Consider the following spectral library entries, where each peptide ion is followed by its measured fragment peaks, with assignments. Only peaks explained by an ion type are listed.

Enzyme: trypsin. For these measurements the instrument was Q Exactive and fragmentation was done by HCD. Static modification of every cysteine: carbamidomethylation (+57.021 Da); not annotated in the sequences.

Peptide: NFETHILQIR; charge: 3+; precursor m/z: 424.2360
101.071 31 imm Q
102.055 39 imm E
110.071 210 imm H
120.081 999 imm F
158.092 28 y1-NH3+
175.119 124 y1+
211.118 22 internal-TH-CO
223.155 50 internal-HI-CO
234.123 93 a2+
239.113 114 internal-TH
242.150 26 internal-LQ
245.092 52 b2-NH3+
251.150 24 internal-HI
271.176 29 y2-NH3+
288.203 91 y2+
350.146 72 internal-ETH-H2O
352.197 35 internal-THI
368.155 23 internal-ETH
390.247 119 y6++
399.233 38 y3-NH3+
416.261 142 y3+
440.771 128 y7++
496.287 97 y8-H2O++
529.345 272 y4+
642.429 210 y5+
779.488 36 y6+
P(correct): 99%

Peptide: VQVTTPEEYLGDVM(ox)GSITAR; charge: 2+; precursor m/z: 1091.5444
171.113 31 internal-LG
173.128 28 internal-VT-CO
175.119 85 y1+
183.113 111 internal-VT-H2O
199.108 59 internal-TP
200.139 65 a2+
201.123 113 internal-VT
211.108 184 b2-NH3+
215.139 24 internal-IT
227.102 88 internal-PE
228.134 999 b2+
228.146 24 y2-H2O+
246.155 28 y2+
311.171 120 internal-QVT-H2O
327.202 209 b3+
329.182 32 internal-QVT
347.204 64 y3+
356.145 89 internal-PEE
410.240 90 b4-H2O+
428.250 19 b4+
430.231 22 internal-QVTT
511.288 64 b5-H2O+
519.207 29 internal-PEEY
547.322 22 y5+
604.341 55 y6+
786.446 103 y8-CH4SO+
850.443 25 y8+
958.494 120 y10-CH4SO+
1022.492 113 y10+
1135.573 26 y11+
1589.784 141 y15-CH4SO+
1590.779 185 y15-CH4SO+ 13C
1653.785 114 y15+
P(correct): 99%

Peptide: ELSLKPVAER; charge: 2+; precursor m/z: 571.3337
84.045 87 imm E-H2O
84.081 330 imm K-NH3
86.097 622 imm L/I
102.055 94 a1+
112.087 32 imm R-NH3
158.092 50 y1-NH3+
169.134 78 internal-PV-CO
173.128 188 internal-LS-CO
175.119 534 y1+
197.128 250 internal-PV
201.087 35 internal-AE
201.123 98 internal-LS
215.139 999 a2+
225.123 182 b2-H2O+
242.186 175 internal-LK
243.134 278 b2+
268.165 53 internal-PVA
286.163 69 y5++
287.135 25 y2-NH3+
304.160 33 y2+
312.155 546 b3-H2O+
330.166 308 b3+
350.211 182 y6++
358.172 57 y3-NH3+
375.197 92 y3+
397.207 42 internal-PVAE
425.239 55 b4-H2O+
450.269 231 y8++
474.267 73 y4+
506.811 134 y9++
553.311 31 y5-H2O+
554.290 81 y5-NH3+
562.326 375 parent-H2O++
682.387 30 y6-NH3+
699.414 463 y6+
812.498 178 y7+
899.530 377 y8+
P(correct): 99%

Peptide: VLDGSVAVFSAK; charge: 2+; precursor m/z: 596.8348
84.081 78 imm K-NH3
86.097 905 imm L/I
120.081 151 imm F
129.102 142 y1-H2O+
130.086 50 y1-NH3+
143.118 91 internal-VA-CO
147.113 109 y1+
159.076 23 internal-SA
171.113 61 internal-VA
185.165 999 a2+
187.108 22 internal-SV
200.139 21 y2-H2O+
201.123 75 y2-NH3+
213.160 247 b2+
218.150 60 y2+
226.118 36 internal-GSV-H2O
229.118 66 internal-LD
235.107 22 internal-FS
242.077 37 internal-DGS-H2O
244.129 22 internal-GSV
258.145 21 internal-SVA
260.087 41 internal-DGS
286.139 34 internal-LDG
305.182 127 y3+
315.166 36 internal-GSVA
328.186 41 b3+
359.155 33 internal-DGSV
452.250 193 y4+
551.319 74 y5+
622.355 125 y6+
721.423 59 y7+
865.477 99 y9+
962.493 24 y10-H2O+
980.504 227 y10+
1093.590 27 y11+
P(correct): 99%